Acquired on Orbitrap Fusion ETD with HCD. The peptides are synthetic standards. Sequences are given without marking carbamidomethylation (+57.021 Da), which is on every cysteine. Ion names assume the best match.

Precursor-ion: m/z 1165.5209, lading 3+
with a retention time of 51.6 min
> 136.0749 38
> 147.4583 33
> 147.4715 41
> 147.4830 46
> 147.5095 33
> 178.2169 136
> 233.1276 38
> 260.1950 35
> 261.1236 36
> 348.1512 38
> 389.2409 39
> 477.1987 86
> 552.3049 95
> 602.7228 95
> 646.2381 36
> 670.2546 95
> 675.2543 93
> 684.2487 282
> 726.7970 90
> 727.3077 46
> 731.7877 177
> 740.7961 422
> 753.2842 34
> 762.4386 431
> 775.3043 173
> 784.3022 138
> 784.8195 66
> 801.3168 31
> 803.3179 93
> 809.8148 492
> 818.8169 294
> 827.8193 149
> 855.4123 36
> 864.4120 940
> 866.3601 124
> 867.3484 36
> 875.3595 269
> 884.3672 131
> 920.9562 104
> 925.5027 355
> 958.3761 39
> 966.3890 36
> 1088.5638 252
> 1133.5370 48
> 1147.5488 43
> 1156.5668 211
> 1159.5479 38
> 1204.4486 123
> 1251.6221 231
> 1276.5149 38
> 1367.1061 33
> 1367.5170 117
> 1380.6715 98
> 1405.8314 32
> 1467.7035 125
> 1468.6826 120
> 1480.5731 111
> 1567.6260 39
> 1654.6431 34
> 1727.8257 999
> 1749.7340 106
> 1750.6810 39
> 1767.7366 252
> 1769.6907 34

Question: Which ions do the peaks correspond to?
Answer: 136.07 imm(Y) | 233.13 internal PY-CO | 260.20 y2 | 261.12 internal PY | 348.15 internal PYS | 389.24 y3 | 477.20 internal PYSE | 552.30 y4 | 602.72 b11^2 | 675.25 b12-H2O^2 | 684.25 b12^2 | 731.79 b13-H2O^2 | 740.80 b13^2 | 762.44 y6 | 775.30 b14-H2O^2 | 784.30 b14^2 | 803.32 internal PYSEYY | 818.82 b15-H2O^2 | 827.82 b15^2 | 855.41 y13-H2O^2 | 864.41 y13^2 | 875.36 b16-H2O^2 | 884.37 b16^2 | 920.96 y14^2 | 925.50 y7 | 958.38 b9 | 1088.56 y8 | 1204.45 b11 | 1251.62 y9 | 1276.51 b22-H2O^2 | 1367.52 b12 | 1380.67 y10 | 1467.70 y11 | 1468.68 y11 isotope | 1480.57 b13 | 1567.63 b14 | 1654.64 b15 | 1727.83 y13 | 1749.73 b16-H2O | 1750.68 b16-NH3 | 1767.74 b16

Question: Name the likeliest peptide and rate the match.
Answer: TASQHCGSEMDYLSSLPYSEYYYPIYEIK
Posterior probability: 99%

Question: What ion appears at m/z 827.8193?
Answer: m/z 827.8193 is identified as b15^2, representing the first 15 residues (TASQHCGSEMDYLSS), charge 2+.

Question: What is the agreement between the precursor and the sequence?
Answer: The mass error is +1.1 ppm, as the calculated m/z is 1165.5196.

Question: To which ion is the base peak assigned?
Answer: m/z 1727.8257 = y13; the last 13 residues (PYSEYYYPIYEIK), charge 1+.

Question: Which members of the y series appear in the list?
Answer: y2, y3, y4, y6, y7, y8, y9, y10, y11, y13 and y14.